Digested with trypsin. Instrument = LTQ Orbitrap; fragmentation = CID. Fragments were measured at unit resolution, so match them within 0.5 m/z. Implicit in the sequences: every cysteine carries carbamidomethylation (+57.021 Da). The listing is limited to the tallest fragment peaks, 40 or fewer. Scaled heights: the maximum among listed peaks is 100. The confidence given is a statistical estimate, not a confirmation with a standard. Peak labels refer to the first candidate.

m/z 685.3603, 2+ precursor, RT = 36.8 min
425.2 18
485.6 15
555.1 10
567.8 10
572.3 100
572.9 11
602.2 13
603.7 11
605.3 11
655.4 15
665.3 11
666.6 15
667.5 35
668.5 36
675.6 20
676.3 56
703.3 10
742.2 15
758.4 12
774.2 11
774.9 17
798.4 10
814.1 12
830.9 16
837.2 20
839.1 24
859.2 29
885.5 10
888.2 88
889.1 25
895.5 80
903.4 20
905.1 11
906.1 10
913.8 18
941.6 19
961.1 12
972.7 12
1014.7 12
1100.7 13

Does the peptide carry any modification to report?
Nope.

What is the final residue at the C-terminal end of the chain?
R (arginine).

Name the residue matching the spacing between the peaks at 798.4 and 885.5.
Observed difference: 87.1. Matching residue: serine (S). Residue mass: 87.0.

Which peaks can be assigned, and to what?
572.3	y4
676.3	precursor-H2O++
859.2	y7
1100.7	y9
758.4	y6
972.7	y8
1014.7	b10-H2O
665.3	b7-H2O
798.4	b8
885.5	b9

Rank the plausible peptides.
1) GLVQLTADSFYR [almost certain]

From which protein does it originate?
Lon protease (lon1_1, A0A1F2PH50, Acetobacterium wieringae), residues 58 to 69 (other genes whose proteins hold it: 1).

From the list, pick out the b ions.
b8 and b9.

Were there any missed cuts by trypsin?
Count: 0.

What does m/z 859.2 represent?
At m/z 859.2: y7, corresponding to the last 7 residues (TADSFYR), charge 1+.